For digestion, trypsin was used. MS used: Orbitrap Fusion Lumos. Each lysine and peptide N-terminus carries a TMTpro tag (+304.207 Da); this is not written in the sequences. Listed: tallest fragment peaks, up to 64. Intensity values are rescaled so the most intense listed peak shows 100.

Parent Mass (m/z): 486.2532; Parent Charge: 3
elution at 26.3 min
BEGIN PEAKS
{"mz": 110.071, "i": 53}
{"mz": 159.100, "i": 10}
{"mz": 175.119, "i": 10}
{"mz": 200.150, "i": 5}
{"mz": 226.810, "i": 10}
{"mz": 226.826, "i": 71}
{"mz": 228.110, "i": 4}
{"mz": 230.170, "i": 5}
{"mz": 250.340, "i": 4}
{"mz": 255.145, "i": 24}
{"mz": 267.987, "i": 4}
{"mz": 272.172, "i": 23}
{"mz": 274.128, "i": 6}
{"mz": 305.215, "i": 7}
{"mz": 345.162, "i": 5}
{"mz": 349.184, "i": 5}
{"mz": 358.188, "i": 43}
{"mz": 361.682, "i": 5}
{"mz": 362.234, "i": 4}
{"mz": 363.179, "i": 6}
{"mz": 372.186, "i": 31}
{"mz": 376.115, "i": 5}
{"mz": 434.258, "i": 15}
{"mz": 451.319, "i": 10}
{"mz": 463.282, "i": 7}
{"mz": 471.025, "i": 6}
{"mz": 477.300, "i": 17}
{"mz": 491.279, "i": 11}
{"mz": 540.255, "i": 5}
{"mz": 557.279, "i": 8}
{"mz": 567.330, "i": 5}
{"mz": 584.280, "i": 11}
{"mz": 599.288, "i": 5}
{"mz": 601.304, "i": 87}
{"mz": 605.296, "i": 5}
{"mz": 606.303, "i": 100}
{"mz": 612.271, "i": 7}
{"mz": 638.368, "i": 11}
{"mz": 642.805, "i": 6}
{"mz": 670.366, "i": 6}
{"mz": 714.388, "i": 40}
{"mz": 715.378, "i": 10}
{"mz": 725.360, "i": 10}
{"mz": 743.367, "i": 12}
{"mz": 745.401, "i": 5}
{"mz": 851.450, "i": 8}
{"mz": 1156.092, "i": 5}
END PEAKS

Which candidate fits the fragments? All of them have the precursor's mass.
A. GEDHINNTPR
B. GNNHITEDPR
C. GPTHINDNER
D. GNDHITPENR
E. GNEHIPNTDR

Final answer: A, GEDHINNTPR. b and y ions that find a matching peak: 10 for A, 3 for B, 2 for C, 2 for D and 4 for E.

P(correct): 99%
Explained peaks: 175.119 (y1), 272.172 (y2), 601.304 (y5), 714.388 (y6), 851.450 (y7), 362.234 (b1), 491.279 (b2), 606.303 (b3), 743.367 (b4), 372.186 (b4++), 255.145 (y2-NH3), 584.280 (y5-NH3), 349.184 (y6-NH3++), 725.360 (b4-H2O), 363.179 (b4-H2O++), 463.282 (a2), 110.071 (imm(H)), 305.215 (whole tag)